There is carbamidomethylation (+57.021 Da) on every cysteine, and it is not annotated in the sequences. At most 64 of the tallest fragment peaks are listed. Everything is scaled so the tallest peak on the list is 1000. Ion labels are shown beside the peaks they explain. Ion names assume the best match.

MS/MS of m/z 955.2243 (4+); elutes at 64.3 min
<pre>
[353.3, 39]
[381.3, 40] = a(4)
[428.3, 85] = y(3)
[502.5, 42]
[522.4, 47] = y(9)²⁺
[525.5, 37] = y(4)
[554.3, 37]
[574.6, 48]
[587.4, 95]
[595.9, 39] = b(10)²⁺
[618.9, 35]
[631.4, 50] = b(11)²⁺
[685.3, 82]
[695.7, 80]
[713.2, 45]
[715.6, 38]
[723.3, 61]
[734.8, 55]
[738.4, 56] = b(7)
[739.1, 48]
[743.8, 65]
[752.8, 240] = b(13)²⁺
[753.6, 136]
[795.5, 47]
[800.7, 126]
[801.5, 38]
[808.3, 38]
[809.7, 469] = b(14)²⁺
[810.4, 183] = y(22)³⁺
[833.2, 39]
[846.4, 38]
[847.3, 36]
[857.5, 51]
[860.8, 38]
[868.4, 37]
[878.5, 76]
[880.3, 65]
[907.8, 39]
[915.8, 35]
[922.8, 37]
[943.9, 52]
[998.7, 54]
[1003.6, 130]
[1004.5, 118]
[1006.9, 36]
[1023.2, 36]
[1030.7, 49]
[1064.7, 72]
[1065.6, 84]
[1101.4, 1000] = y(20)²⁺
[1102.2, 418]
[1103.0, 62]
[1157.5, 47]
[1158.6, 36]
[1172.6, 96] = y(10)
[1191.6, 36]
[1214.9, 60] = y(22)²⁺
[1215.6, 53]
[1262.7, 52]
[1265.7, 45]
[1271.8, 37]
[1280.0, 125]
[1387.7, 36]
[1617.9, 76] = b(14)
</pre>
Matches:
- N(deam)GVHTLDHEWAENLPVTFAAEVVDEPGNHIPRPR	80%
Measured neutral mass: 3816.868 Da

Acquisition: Organism(s): Cutibacterium granulosum DSM 20700. Cleaved with trypsin. Fragmentation: CID; instrument: Orbitrap Fusion Lumos. The fragment scans are low resolution (about ±0.5 m/z).